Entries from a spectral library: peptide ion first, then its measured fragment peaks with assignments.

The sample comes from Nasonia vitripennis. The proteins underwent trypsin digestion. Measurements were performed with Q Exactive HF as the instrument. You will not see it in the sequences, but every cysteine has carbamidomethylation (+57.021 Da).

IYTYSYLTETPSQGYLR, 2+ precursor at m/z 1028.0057
147.11   5%
175.12   15% [y1]
201.12   5%
237.12   8% [int. YT-CO]
249.16   21% [a2]
251.10   5% [int. YS]
265.12   11% [int. YT]
277.15   22% [b2]
288.20   5% [y2]
334.14   8% [int. TYS-H2O]
335.15   9%
346.18   8%
352.15   5% [int. TYS]
360.19   22% [b3-H2O]
378.20   18% [b3]
396.15   6%
429.21   5%
447.22   10%
497.20   15%
508.29   9% [y4]
523.26   7% [b4-H2O]
527.25   5% [int. YSYL]
557.27   9%
592.27   15%
610.29   16% [b5-H2O]
628.29   7% [b5]
636.34   5% [y5]
723.37   9% [y6]
728.33   5%
755.33   6%
773.34   10% [b6-H2O]
791.36   7% [b6]
803.40   5% [y7-NH3]
820.43   88% [y7]
822.41   5%
859.41   4%
877.45   7%
886.44   7% [b7-H2O]
904.44   5% [b7]
921.48   57% [y8]
956.47   11%
963.51   5%
999.51   12%
1009.49   7%
1019.01   8%
1032.52   6% [y9-H2O]
1050.52   45% [y9]
1113.53   5%
1133.56   6% [y10-H2O]
1151.57   100% [y10]
1231.66   6%
1246.63   6% [y11-H2O]
1247.63   7% [y11-NH3]
1264.65   61% [y11]
1293.65   24%
1314.68   6%
1427.72   36% [y12]
1496.73   5% [y13-H2O]
1514.75   37% [y13]
1516.73   7%
1625.82   5%
1641.85   8%
1677.81   12% [y14]
1778.87   9% [y15]
Reliability: almost certain, 99%

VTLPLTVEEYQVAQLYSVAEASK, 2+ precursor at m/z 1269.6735
183.11   10% [b2-H2O]
183.15   19% [int. LP-CO]
201.12   9% [b2]
211.14   21% [int. LP]
234.14   14% [y2]
294.18   37% [int. TLP-H2O]
296.20   21% [b3-H2O]
305.18   24% [y3]
312.19   31% [int. TLP]
383.27   7% [a4]
393.25   25% [b4-H2O]
407.27   7%
411.26   25% [b4]
434.22   19% [y4]
490.30   7%
494.30   8%
505.26   61% [y5]
512.31   8%
540.30   23% [int. PLTVE]
589.37   18%
593.37   13%
604.34   17% [y6]
607.38   23% [b6-H2O]
625.40   9%
651.34   8%
669.34   28% [int. PLTVEE]
688.44   8%
691.36   55% [y7]
706.45   19% [b7-H2O]
814.41   7%
832.41   18%
849.41   9%
854.42   53% [y8]
942.46   7%
943.45   16%
960.47   21%
967.51   38% [y9]
982.55   8% [b9]
1059.53   22%
1077.55   7% [y10-H2O]
1078.55   11% [y10-NH3]
1095.57   40% [y10]
1104.06   7% [y20-H2O(2+)]
1104.56   13% [y20-NH3(2+)]
1113.07   17% [y20(2+)]
1130.58   11%
1161.59   8%
1166.60   100% [y11]
1255.66   8% [b11-H2O]
1258.63   8%
1265.67   49% [y12]
1371.71   8%
1372.73   10% [b12]
1376.70   13% [y13-NH3]
1393.73   43% [y13]
1556.80   44% [y14]
1685.84   34% [y15]
1796.89   9%
1797.85   9% [y16-NH3]
1814.89   64% [y16]
1913.96   27% [y17]
2015.00   21% [y18]
2225.14   13% [y20]
2227.06   7%
Reliability: almost certain, 99%